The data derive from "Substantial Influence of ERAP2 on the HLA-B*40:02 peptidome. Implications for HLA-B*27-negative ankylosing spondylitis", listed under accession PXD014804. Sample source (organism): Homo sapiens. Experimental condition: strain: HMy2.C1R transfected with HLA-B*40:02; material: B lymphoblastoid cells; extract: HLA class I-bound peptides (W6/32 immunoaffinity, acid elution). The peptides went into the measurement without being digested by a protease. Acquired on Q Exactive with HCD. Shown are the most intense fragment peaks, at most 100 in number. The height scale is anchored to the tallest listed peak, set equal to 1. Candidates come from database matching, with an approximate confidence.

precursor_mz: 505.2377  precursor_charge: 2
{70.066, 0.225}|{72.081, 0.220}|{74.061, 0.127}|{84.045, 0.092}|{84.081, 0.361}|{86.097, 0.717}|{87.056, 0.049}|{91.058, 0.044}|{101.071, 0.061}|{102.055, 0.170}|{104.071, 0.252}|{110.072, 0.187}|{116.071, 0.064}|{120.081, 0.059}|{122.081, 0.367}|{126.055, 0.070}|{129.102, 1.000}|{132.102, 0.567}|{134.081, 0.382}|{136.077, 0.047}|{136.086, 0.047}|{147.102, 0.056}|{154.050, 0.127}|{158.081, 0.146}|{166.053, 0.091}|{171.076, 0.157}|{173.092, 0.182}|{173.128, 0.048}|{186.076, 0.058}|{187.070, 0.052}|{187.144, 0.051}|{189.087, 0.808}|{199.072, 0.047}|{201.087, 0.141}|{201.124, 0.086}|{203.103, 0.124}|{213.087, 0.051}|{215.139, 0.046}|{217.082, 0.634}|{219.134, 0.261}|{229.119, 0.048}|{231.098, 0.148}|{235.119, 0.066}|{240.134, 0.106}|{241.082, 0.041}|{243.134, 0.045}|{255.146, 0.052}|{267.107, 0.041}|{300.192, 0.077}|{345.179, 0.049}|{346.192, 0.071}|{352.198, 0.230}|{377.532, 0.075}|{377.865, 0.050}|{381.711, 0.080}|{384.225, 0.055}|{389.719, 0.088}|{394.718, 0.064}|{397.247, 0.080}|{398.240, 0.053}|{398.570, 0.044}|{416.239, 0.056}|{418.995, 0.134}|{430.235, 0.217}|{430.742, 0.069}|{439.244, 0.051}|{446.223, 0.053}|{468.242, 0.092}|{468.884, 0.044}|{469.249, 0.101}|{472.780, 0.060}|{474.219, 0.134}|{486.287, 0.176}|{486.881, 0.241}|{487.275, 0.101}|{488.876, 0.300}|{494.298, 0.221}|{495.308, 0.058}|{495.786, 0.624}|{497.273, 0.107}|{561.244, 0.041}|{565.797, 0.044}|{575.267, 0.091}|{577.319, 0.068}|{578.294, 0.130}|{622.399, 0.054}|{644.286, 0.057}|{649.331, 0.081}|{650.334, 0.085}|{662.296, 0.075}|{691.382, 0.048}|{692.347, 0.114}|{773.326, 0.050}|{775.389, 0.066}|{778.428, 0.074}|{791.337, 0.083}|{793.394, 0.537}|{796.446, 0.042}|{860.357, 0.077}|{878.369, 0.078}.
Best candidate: SETDKETSL
Match confidence: 75%
Alternative assignments: SETKESTDI, probability 20%
Neutral mass: 1008.461 Da
Fragment ions under the best match:
* 74.061 = imm(T)
* 84.045 = imm(E-H2O)
* 84.081 = imm(K-NH3)
* 86.097 = imm(L/I)
* 102.055 = imm(E)
* 132.102 = y1
* 189.087 = a2
* 199.072 = b2-H2O
* 201.124 = y2-H2O
* 217.082 = b2
* 219.134 = y2
* 345.179 = int(TDK)
* 446.223 = int(KETS)
* 474.219 = int(ETDK)
* 577.319 = y5
* 692.347 = y6
* 773.326 = b7-H2O
* 775.389 = y7-H2O
* 791.337 = b7
* 793.394 = y7
* 860.357 = b8-H2O
* 878.369 = b8